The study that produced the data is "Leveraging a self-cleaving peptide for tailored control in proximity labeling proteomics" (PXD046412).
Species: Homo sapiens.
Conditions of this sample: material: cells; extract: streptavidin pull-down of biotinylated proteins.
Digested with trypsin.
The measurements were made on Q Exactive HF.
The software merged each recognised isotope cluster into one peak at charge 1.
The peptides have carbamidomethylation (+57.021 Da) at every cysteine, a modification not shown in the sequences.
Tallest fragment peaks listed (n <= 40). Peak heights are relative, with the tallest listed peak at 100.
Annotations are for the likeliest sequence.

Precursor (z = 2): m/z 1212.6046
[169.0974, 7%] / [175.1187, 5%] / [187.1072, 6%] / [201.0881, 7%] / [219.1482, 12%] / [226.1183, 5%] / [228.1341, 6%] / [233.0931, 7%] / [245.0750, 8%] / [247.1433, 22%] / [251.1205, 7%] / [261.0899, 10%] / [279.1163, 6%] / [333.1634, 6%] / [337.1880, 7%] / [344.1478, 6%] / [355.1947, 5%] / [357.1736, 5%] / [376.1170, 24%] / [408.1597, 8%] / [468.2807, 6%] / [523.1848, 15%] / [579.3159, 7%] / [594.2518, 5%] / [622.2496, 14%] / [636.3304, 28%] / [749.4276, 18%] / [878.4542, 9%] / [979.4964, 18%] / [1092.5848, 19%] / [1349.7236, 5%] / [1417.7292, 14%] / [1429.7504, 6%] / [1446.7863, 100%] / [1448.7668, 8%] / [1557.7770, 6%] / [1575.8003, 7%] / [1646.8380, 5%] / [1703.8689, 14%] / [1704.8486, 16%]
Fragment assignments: 579.32 (y5), 636.33 (y6 +G), 749.43 (y7 +L), 878.45 (y8 +E), 979.50 (y9 +T), 1092.58 (y10 +L), 1349.72 (y13 +GSI), 1446.79 (y14 +P), 1575.80 (y15 +E), 1646.84 (y16 +A), 1703.87 (y17 +G), 247.14 (b2 +VF), 622.25 (b5 +MED), 1429.75 (y14-NH3), 1557.78 (y15-H2O), 219.15 (a2), 594.25 (a5), 228.13 (internal-VGA), 233.09 (internal-ME-CO), 245.08 (internal-ED), 251.12 (internal-FM-CO), 261.09 (internal-ME), 279.12 (internal-FM), 355.19 (internal-PGSI), 357.17 (internal-VGAE), 376.12 (internal-MED), 468.28 (internal-PGSIL), 523.18 (internal-FMED)
Top hit: VFMEDVGAEPGSILTELGGFEVK 0.99
Modified residues: none; Calculated monoisotopic mass: 2423.1930 Da; Precursor mass error: +0.7 ppm; Cleavages seen: 13 of 22; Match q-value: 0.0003; Observed mass: 2423.195 Da; Stretches of unproven order: V1-F2, M3-D5, G11-I13, G19-K23